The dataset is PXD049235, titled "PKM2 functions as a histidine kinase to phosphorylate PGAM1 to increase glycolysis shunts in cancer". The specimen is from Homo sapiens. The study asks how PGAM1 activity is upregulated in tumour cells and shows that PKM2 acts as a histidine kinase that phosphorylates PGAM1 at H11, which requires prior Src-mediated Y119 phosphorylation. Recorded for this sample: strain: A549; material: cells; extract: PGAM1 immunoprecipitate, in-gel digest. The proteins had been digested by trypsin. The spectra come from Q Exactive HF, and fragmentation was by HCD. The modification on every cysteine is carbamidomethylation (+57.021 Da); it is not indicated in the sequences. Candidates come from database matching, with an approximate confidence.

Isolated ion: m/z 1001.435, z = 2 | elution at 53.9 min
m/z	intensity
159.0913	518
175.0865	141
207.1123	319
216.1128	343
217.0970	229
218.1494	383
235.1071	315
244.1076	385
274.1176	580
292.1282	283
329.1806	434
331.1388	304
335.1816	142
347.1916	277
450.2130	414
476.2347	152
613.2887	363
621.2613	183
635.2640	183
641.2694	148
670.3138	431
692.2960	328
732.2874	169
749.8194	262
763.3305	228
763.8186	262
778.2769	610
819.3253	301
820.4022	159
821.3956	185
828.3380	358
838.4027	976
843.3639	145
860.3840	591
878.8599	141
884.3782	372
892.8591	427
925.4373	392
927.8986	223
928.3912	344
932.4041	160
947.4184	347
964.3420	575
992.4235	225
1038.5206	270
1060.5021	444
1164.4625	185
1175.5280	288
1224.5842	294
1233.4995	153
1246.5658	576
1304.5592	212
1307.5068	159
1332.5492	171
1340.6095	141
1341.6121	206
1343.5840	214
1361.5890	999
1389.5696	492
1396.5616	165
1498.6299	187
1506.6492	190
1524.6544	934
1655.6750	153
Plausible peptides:
1. FSGWYDADLSPAGHEEAK, carrying a sodium ion in place of a proton (+21.982 Da) at an undetermined site	90%
Protein: Phosphoglycerate mutase 1 (PGAM1, P18669); Location: 22-39; Organism: Homo sapiens; Measured neutral mass: 2000.855 Da
Assignments: y2 218.1494, y3 347.1916, y4 476.2347, y5 613.2887, y6 670.3138, y8 838.4027, y9 925.4373, y10 1038.5206, y12 1224.5842, y13 1361.5890, y14 1524.6544, y16++ 884.3782, y17++ 927.8986, b2 235.1071, b3 292.1282, b5 641.2694, b6 778.2769, b8 964.3420, b10 1164.4625, b12 1332.5492, b13 1389.5696, b14++ 763.8186, b15 1655.6750, b15++ 828.3380, b16++ 892.8591, y3-H2O 329.1806, y13-H2O 1343.5840, y14-H2O 1506.6492, b2-H2O 217.0970, b3-H2O 274.1176, b15-H2O++ 819.3253, a2 207.1123, a12 1304.5592, precursor-H2O++ 992.4235, int(GW-CO) 216.1128, int(GW) 244.1076, int(SGW) 331.1388, int(PAGHEE) 621.2613, immonium W 159.0913